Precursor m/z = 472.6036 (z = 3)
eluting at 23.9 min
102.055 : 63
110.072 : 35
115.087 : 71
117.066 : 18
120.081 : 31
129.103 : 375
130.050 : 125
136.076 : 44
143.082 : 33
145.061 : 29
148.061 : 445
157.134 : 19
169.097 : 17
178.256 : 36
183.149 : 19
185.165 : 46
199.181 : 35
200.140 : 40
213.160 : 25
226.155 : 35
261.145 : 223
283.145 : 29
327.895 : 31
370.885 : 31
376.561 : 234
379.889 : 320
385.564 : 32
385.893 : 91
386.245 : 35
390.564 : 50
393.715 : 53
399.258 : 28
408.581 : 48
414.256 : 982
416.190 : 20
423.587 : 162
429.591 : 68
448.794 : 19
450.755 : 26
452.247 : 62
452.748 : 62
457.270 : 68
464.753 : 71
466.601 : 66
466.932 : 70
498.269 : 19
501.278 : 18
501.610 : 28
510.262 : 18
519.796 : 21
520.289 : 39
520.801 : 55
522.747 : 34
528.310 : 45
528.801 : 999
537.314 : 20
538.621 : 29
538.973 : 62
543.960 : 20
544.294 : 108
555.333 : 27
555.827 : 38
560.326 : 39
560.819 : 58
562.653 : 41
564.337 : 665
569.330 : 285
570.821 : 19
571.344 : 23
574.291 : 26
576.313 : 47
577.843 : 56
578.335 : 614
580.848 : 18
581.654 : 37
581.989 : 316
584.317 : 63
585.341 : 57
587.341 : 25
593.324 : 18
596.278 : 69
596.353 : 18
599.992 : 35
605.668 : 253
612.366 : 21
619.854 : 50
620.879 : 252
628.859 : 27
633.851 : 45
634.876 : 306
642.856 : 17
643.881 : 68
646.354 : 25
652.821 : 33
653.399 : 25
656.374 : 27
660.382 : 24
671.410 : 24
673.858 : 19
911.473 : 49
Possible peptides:
1. SGDRLTRAAKVLE: 0.99
PTMs: none
Elemental formula: C59H106N20O20
Monoisotopic mass: 1414.7892 Da
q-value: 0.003
Neutral mass: 1414.789 Da
Order taken from the database: S1-G2, L5-R7
Peaks accounted for:
102.055 imm E
117.066 a2
130.050 y1-H2O
145.061 b2
148.061 y1
261.145 y2
386.245 y10^3
393.715 b7^2
416.190 b4
464.753 b9^2
466.601 prec-H2O^3
466.932 prec-NH3^3
519.796 b10-H2O^2
520.289 b10-NH3^2
528.801 b10^2
569.330 b11-H2O^2
578.335 b11^2
634.876 b12^2
656.374 y12-NH3^2
911.473 b9-NH3

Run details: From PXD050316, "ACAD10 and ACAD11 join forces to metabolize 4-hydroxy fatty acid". Material from Homo sapiens was analysed. Experimental condition: material: cell lysate affinity pull-down; extract: anti-HA pull-down. Proteolytic enzyme: Glu-C. Note that the data were acquired on Orbitrap Fusion Lumos with HCD fragmentation.